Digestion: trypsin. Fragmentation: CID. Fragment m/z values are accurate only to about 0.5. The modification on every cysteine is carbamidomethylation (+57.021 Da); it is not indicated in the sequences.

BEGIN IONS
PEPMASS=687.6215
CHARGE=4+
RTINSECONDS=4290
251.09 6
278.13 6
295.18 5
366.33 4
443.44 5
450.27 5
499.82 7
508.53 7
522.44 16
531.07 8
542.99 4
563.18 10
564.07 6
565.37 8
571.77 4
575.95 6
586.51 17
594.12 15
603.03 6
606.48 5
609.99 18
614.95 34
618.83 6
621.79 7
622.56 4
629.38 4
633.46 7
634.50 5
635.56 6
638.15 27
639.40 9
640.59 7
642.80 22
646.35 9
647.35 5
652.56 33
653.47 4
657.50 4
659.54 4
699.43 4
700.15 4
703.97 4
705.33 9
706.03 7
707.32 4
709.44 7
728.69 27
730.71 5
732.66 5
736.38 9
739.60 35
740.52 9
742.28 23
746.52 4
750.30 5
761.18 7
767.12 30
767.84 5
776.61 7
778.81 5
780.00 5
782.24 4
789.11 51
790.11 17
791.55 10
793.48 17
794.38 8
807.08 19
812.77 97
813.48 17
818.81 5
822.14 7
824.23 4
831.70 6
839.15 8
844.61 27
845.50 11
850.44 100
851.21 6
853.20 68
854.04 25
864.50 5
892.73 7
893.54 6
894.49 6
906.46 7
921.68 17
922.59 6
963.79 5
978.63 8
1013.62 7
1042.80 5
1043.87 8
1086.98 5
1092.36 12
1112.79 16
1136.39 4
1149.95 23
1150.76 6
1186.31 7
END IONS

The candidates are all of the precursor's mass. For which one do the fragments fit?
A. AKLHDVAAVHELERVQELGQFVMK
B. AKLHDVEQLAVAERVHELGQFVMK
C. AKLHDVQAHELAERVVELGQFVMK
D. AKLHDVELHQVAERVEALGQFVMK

D, which is AKLHDVELHQVAERVEALGQFVMK.

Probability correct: 99%
Matched peaks:
y2: 278.13
y6: 709.44
y11²⁺: 639.40
y12²⁺: 703.97
y13²⁺: 739.60
y14²⁺: 789.11
y15²⁺: 853.20
y16²⁺: 921.68
y16³⁺: 614.95
y19²⁺: 1092.36
y19³⁺: 728.69
y20²⁺: 1149.95
y20³⁺: 767.12
y21³⁺: 812.77
y22³⁺: 850.44
b4: 450.27
b5: 565.37
b7: 793.48
b8: 906.46
b9²⁺: 522.44
b10²⁺: 586.51
b17³⁺: 642.80
b20²⁺: 1112.79
b20³⁺: 742.28
b6-H2O: 646.35
y5 or y17³⁺: 652.56
b13²⁺ or b20-H2O³⁺: 736.38
b7+i: 794.38